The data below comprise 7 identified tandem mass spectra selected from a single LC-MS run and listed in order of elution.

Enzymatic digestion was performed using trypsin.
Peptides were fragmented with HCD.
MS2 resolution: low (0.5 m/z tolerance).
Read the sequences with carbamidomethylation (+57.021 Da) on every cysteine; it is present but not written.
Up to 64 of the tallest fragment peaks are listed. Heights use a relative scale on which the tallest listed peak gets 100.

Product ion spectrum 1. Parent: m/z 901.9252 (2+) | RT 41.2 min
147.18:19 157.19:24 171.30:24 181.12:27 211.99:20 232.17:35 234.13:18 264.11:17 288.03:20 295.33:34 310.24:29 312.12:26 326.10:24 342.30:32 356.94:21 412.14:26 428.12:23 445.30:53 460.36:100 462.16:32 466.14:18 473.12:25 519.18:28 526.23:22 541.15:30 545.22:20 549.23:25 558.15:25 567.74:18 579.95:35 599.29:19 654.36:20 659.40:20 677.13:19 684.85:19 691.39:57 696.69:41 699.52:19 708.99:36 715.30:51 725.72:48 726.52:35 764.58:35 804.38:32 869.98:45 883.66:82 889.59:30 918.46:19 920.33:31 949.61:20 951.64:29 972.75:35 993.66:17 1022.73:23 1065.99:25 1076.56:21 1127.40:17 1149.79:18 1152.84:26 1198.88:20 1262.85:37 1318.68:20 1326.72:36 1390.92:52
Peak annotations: 147.18 y1, 234.13 y2, 460.36 y4, 889.59 y9, 445.30 y9^2, 519.18 y10^2, 1149.79 y11, 1262.85 y12, 1390.92 y14, 342.30 b3, 541.15 b6, 654.36 b7, 699.52 y7-H2O
Suggested sequence: M(ox)GHAGAIIM(ox)GDVGTPESK [99%]
Modifications: oxidation on M1 and oxidation on M9; Bond coverage: 9 of 17; Protein's organism: Deinococcus radiodurans; Residues the ladder does not order: M1-H3, G5-A6, G10-T14, P15-E16

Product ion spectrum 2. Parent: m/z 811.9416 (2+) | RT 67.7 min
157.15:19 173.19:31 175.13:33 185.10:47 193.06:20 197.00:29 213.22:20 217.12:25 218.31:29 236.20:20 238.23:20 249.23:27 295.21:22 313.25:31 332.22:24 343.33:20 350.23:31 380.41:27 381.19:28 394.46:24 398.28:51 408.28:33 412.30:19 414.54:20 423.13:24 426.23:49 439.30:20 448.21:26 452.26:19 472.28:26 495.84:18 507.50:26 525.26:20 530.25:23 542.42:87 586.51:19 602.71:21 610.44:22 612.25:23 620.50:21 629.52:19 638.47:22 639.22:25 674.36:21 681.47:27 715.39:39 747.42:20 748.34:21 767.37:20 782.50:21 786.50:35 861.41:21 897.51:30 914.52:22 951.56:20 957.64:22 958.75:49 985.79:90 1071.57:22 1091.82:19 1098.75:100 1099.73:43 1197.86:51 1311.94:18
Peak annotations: 218.31 y2, 542.42 y6, 786.50 y8, 914.52 y9, 985.79 y10, 1098.75 y11, 1197.86 y12, 313.25 b4, 426.23 b5, 525.26 b6, 638.47 b7, 295.21 b4-H2O, 408.28 b5-H2O, 507.50 b6-H2O, 620.50 b7-H2O, 398.28 a5, 610.44 a7, 1099.73 y11 13C
Suggested sequence: GPSALVLAQEDPAGVAK [99%]
Modifications: none; Bond coverage: 8 of 16; Protein's organism: Deinococcus radiodurans; Residues the ladder does not order: G1-A4, E10-D11, P12-V15, A16-K17

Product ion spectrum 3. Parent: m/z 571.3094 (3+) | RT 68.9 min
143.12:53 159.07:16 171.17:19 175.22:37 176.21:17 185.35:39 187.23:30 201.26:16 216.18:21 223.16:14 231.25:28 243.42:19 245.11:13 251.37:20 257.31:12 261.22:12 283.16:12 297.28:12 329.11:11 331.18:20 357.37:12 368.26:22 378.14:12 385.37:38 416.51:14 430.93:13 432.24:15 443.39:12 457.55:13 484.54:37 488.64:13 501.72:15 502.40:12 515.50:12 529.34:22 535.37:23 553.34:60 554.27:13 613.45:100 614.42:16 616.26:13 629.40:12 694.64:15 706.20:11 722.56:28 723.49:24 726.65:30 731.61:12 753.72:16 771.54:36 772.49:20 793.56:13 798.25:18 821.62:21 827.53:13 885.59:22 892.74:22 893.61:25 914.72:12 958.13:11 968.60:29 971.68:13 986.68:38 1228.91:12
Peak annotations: 175.22 y1, 385.37 y3, 484.54 y4, 613.45 y5, 726.65 y6, 827.53 y7, 914.72 y8, 971.68 y9, 706.20 y13^2, 771.54 y14^2, 171.17 b2, 529.34 b5, 885.59 b9, 443.39 b9^2, 986.68 b10, 1228.91 b12, 368.26 y3-NH3, 968.60 b10-H2O, 143.12 a2, 614.42 y5 13C
Suggested sequence: GLMARPDGSTIEVPIR [99%]
Modifications: none; Bond coverage: 11 of 15; Protein's organism: Deinococcus radiodurans; Residues the ladder does not order: G1-L2, A4-R5, P6-D7, P14-I15

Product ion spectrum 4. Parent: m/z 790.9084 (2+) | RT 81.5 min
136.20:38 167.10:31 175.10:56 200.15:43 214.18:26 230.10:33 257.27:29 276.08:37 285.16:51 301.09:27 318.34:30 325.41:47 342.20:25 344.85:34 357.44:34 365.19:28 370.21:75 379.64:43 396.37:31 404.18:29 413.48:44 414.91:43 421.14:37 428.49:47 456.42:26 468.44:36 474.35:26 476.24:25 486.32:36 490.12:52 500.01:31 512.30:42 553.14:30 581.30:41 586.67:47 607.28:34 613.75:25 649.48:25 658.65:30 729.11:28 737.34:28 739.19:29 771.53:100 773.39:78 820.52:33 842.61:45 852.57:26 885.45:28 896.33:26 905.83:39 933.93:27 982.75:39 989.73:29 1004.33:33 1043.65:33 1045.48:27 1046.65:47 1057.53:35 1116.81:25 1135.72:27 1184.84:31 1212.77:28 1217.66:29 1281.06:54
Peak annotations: 175.10 y1, 486.32 y4, 771.53 y7, 842.61 y8, 989.73 y9, 1046.65 y10, 200.15 b2, 301.09 b3, 257.27 y2-NH3, 468.44 y4-H2O, 370.21 b4-H2O
Suggested sequence: AQTSFGM(ox)AAVDVIVR [99%]
Modifications: oxidation on M7; Bond coverage: 8 of 14; Protein's organism: Deinococcus radiodurans; Residues the ladder does not order: A1-Q2, S4-F5, A9-D11, V12-V14

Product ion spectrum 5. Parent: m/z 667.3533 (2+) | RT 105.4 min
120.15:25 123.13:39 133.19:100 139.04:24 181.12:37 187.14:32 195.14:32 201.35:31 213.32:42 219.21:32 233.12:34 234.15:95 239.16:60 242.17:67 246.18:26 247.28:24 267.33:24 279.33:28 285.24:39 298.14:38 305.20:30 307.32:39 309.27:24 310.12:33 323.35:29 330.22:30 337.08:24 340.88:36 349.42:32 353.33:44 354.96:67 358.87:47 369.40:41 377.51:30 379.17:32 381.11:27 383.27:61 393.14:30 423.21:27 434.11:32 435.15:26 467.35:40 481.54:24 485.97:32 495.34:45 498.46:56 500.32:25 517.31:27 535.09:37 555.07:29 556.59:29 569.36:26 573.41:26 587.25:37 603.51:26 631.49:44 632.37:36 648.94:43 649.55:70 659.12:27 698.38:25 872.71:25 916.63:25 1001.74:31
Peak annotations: 517.31 y5, 632.37 y6, 213.32 b2, 383.27 b4, 498.46 b5, 1001.74 b10, 500.32 y5-NH3, 195.14 b2-H2O, 120.15 imm(F)
Suggested sequence: LVAVDGFDIADAK [98%]
Modifications: none; Bond coverage: 6 of 12; Protein's organism: Deinococcus radiodurans; Residues the ladder does not order: L1-V2, A3-V4, G6-F7, I9-A10, D11-K13

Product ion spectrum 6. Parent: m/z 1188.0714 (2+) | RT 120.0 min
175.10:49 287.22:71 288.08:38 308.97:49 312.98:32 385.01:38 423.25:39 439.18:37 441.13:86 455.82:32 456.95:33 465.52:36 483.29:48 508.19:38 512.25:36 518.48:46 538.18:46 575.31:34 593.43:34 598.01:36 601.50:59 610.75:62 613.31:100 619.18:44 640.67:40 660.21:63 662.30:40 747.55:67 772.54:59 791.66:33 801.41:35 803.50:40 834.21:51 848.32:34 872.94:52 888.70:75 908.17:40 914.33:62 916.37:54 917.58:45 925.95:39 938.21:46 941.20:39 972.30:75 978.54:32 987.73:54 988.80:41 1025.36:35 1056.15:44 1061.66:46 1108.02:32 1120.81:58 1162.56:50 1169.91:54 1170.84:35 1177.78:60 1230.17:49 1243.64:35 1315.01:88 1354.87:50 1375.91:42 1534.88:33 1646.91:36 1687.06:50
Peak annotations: 175.10 y1, 575.31 y5, 888.70 y8, 987.73 y9, 1243.64 y11, 1315.01 y12, 613.31 b6, 914.33 b9, 1061.66 b10, 988.80 y9 13C
Suggested sequence: SEADPLDDAFAQQVAEIEAVTR [90%]
Modifications: none; Bond coverage: 8 of 21; Protein's organism: Deinococcus radiodurans; Residues the ladder does not order: S1-L6, D7-A9, A15-I17, E18-T21

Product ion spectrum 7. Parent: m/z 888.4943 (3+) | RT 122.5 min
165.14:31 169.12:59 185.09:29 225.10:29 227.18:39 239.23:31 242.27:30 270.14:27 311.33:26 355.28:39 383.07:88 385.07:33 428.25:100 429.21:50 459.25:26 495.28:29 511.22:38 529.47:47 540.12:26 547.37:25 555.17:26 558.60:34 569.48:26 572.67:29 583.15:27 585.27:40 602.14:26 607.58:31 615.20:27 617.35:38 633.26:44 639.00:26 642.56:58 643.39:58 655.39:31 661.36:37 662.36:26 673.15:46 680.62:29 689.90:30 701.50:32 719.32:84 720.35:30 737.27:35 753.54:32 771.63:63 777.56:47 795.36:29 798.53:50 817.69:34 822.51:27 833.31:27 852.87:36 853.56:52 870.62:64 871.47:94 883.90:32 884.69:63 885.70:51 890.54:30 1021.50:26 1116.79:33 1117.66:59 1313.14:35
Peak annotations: 529.47 y5, 642.56 y6, 771.63 y7, 884.69 y8, 428.25 b5, 607.58 b12^2, 890.54 b17^2, 242.27 y2-H2O, 547.37 a6
Suggested sequence: IAAGDM(ox)LGQDQPVILQLLEITPALK [90%]
Modifications: oxidation on M6; Bond coverage: 6 of 24; Protein's organism: Deinococcus radiodurans; Residues the ladder does not order: I1-D5, M6-P12, V13-L17, T21-K25